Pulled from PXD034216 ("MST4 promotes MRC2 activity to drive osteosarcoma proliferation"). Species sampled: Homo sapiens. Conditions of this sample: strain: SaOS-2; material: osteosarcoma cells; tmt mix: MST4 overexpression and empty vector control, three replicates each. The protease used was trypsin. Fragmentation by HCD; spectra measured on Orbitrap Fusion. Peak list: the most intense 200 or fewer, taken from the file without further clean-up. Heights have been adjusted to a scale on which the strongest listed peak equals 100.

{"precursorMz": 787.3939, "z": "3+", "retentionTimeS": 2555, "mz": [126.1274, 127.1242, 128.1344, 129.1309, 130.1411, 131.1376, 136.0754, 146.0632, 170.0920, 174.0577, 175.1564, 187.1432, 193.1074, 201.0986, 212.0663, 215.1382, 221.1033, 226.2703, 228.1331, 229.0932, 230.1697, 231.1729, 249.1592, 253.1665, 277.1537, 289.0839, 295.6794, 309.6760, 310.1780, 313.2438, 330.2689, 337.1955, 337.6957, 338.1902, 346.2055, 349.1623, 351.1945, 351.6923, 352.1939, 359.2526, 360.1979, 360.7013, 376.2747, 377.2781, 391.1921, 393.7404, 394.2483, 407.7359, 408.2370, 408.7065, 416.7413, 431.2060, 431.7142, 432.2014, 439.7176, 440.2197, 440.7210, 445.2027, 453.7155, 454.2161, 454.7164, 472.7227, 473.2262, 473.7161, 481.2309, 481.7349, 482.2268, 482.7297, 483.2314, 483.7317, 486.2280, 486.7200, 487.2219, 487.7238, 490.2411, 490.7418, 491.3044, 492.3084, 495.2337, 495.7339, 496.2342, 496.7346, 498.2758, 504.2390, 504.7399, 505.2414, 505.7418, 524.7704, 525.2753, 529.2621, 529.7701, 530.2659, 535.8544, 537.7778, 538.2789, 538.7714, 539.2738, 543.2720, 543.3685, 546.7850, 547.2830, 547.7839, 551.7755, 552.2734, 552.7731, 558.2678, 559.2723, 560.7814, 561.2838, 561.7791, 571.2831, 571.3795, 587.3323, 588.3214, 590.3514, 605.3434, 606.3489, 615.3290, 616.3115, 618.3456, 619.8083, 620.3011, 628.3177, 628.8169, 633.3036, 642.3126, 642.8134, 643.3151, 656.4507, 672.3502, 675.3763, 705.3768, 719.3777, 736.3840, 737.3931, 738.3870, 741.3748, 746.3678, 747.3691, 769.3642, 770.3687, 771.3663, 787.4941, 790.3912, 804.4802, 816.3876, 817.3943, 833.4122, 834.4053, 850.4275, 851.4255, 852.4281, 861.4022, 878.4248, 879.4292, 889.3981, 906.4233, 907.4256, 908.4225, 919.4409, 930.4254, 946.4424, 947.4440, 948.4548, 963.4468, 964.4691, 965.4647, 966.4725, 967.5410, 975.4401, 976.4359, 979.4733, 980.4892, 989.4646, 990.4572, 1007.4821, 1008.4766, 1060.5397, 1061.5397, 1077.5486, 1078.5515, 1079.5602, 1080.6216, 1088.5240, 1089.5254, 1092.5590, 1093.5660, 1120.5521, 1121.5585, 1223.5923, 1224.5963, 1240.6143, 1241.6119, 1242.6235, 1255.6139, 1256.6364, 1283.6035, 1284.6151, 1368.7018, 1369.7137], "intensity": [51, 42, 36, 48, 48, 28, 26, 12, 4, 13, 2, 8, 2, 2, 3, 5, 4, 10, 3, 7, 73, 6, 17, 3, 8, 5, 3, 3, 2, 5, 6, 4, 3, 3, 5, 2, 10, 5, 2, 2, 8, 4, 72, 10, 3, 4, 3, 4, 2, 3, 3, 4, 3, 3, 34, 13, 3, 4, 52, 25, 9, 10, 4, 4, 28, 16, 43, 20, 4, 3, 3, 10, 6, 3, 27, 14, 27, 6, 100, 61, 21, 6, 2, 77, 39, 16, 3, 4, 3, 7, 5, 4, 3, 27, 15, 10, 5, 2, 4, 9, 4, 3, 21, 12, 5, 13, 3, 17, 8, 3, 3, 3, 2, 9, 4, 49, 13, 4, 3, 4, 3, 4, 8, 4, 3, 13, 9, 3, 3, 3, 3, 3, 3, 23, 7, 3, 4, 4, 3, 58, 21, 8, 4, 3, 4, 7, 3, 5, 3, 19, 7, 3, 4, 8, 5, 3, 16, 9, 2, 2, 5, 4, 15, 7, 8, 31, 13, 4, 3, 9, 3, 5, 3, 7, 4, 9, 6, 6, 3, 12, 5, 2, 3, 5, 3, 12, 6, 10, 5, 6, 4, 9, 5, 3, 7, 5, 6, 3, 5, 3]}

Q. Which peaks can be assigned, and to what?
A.
ion	m/z
y1 +K[TMT6plex]	376.27
y2 +D	491.30
y3 +N	605.34
y4 +M	736.38
y5 +N	850.43
y6 +N	964.47
y7 +I	1077.55
y8 +Y	1240.61
b1 +[Acetyl]-M	174.06
b2 +D	289.08
b4 +IR	558.27
b6 +PN	769.36
b7 +H	906.42
b7^2+	453.72
b8^2+ +T	504.24
b9 +I	1120.55
b9^2+	560.78
b10^2+ +Y	642.31
b14^2+	878.42
y1-NH3	359.25
y3-H2O	587.33
y3-NH3	588.32
y6-NH3	947.44
y8-NH3	1223.59
b7-NH3	889.40
b7-NH3^2+	445.20
b8-H2O	989.46
b8-H2O^2+	495.23
b9-H2O^2+	551.78
b10-H2O^2+	633.30
a1	146.06
a9	1092.56
int TI-CO	187.14
int NN-CO	201.10
int TI	215.14
int IN	228.13
int NN	229.09
int IY-CO	249.16
int IY	277.15
int PNH	349.16
int HTI	352.19
int YINN	505.24
immonium Y	136.08
tag ion	230.17
reporter	126.13
reporter	127.12
reporter	128.13
reporter	129.13
reporter	130.14
reporter	131.14
tag ion 13C	231.17
y1 13C	377.28
b7^2+ 13C	454.22
b7^2+ 13C2	454.72
y2 13C	492.31
b8-H2O^2+ 13C	495.73
b8-H2O^2+ 13C2	496.23
b8-H2O^2+ 13C3	496.73
b8^2+ 13C	504.74
b9-H2O^2+ 13C	552.27
b9-H2O^2+ 13C2	552.77
b4 13C	559.27
b9^2+ 13C	561.28
y3 13C	606.35
b10^2+ 13C	642.81
b10^2+ 13C2	643.32
y4 13C	737.39
b6 13C	770.37
b6 13C2	771.37
y5 13C	851.43
y5 13C2	852.43
b7 13C	907.43
b7 13C2	908.42
y6-NH3 13C	948.45
y6 13C	965.46
y6 13C2	966.47
y7 13C	1078.55
y7 13C2	1079.56
a9 13C	1093.57
b9 13C	1121.56
y8-NH3 13C	1224.60
y8 13C	1241.61
y8 13C2	1242.62

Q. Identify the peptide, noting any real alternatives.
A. [Acetyl]-MDIRPNHTIYINNMNDK[TMT6plex]
Certainty: 99%
Could also be: none

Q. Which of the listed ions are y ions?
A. y1, y2, y3, y4, y5, y6, y7 and y8.